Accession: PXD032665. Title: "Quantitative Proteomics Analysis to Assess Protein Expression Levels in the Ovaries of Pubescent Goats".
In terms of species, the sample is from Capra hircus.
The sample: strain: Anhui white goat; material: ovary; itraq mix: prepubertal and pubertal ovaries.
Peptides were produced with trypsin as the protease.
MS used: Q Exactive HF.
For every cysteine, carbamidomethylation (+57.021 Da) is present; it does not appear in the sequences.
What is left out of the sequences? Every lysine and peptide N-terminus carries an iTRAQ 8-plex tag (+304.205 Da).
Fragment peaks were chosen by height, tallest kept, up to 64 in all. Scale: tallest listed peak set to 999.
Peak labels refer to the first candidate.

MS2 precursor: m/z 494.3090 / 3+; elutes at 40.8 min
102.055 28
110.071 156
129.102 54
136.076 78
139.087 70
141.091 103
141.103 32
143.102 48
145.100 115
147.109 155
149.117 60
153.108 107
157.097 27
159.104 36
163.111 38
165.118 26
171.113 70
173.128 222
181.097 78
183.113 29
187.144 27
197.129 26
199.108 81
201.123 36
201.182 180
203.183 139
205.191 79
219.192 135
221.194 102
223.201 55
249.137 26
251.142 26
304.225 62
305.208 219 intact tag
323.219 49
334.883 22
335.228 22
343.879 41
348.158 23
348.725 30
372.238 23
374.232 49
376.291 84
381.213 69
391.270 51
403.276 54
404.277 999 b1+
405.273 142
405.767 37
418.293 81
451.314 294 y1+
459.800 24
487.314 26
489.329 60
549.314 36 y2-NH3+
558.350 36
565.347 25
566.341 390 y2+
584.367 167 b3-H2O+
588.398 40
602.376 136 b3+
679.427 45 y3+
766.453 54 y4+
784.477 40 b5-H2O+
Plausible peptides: {"VPTISIN(deam)K": "99%"}
Modified residues: deamidation on N7
Formula: C53[13C]14H117N15[15N]2O19
Error: -4.7 ppm
Explained intensity: 41%
Cleavages seen: 6 of 7
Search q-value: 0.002
Precursor neutral mass: 1479.905 Da
Order not shown by the fragments: P2-T3